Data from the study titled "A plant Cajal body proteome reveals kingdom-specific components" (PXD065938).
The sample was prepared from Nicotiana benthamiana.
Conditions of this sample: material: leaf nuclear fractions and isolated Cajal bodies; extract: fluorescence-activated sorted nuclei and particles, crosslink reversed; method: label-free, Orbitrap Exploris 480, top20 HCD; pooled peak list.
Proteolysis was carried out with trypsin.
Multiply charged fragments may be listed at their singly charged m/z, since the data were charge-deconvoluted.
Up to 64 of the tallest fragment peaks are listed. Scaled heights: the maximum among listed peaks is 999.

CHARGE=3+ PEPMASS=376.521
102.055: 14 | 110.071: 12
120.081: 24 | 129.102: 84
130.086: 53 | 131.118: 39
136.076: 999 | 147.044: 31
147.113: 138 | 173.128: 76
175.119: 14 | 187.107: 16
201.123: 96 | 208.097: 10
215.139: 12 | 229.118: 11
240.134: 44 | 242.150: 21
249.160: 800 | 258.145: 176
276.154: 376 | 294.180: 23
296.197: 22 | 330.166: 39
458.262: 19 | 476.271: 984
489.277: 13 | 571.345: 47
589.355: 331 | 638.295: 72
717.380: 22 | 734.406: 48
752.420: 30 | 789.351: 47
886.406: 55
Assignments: 147.113 -> y1 | 294.180 -> y2 | 789.351 -> y7 | 886.406 -> y8 | 242.150 -> b2 | 129.102 -> y1-H2O | 130.086 -> y1-NH3 | 102.055 -> imm(E) | 110.071 -> imm(H) | 120.081 -> imm(F)
Peptide call: LQPGEGDHFK
Assignment confidence: 90%
Mods: none | Matched intensity: 10% | Backbone bonds with an ion: 4 of 9 | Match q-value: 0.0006 | Order not shown by the fragments: L1-Q2, G4-H8